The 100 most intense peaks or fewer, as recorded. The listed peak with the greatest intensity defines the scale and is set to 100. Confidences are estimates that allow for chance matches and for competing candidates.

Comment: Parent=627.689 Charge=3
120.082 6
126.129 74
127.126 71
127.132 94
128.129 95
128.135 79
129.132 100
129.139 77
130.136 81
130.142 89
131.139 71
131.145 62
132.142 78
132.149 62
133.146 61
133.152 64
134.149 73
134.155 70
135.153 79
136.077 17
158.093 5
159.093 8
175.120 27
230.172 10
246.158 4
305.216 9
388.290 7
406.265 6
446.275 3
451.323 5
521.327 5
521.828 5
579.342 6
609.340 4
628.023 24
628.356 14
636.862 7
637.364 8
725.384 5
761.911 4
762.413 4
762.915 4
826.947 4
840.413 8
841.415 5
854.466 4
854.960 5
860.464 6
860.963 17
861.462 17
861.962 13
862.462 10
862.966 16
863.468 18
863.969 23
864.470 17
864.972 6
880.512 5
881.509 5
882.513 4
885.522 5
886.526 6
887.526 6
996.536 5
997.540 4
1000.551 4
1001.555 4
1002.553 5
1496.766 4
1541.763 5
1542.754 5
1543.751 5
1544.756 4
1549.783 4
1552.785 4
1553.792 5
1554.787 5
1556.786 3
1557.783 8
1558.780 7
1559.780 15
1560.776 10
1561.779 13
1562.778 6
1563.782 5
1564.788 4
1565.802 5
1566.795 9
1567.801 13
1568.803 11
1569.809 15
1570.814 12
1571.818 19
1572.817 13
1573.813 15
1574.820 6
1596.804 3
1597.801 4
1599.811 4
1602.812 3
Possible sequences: {"(tmtpro)-TFGDDK(tmtpro)YSLAR": "very strong, 99%"}
Formula: C72[13C]14H135N17[15N]4O25; Calculated mass: 1880.0289 Da; Backbone bonds with an ion: 8 of 10; From protein: DIS3-like exonuclease 2 (Dis3l2, Q8CI75); Taxon: Mus musculus; Order taken from the database: F2-D4
Annotation:
* 120.08 = imm F
* 126.13 = tag reporter
* 127.13 = tag reporter
* 127.13 = tag reporter
* 128.13 = tag reporter
* 128.14 = tag reporter
* 129.13 = tag reporter
* 129.14 = tag reporter
* 130.14 = tag reporter
* 130.14 = tag reporter
* 131.14 = tag reporter
* 131.15 = tag reporter
* 132.14 = tag reporter
* 132.15 = tag reporter
* 133.15 = tag reporter
* 133.15 = tag reporter
* 134.15 = tag reporter
* 134.16 = tag reporter
* 135.15 = tag reporter
* 136.08 = imm Y
* 158.09 = y1-NH3
* 175.12 = y1
* 246.16 = y2
* 305.22 = tag ion
* 406.27 = b1
* 446.28 = y4
* 521.33 = y6^2
* 521.83 = y6^2 M+1
* 609.34 = y5
* 636.86 = b6^2
* 637.36 = b6^2 M+1
* 725.38 = b4
* 761.91 = b8^2
* 762.41 = b8^2 M+1
* 762.92 = b8^2 M+2
* 840.41 = b5
* 841.42 = b5 M+1

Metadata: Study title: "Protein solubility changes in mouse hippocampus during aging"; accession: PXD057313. Derived from Mus musculus. Recorded for this sample: run type: fraction series; material: hippocampus; fraction: 6. Proteins were cut into peptides with trypsin. The instrument in this experiment was Orbitrap Exploris 480; ions were fragmented by HCD.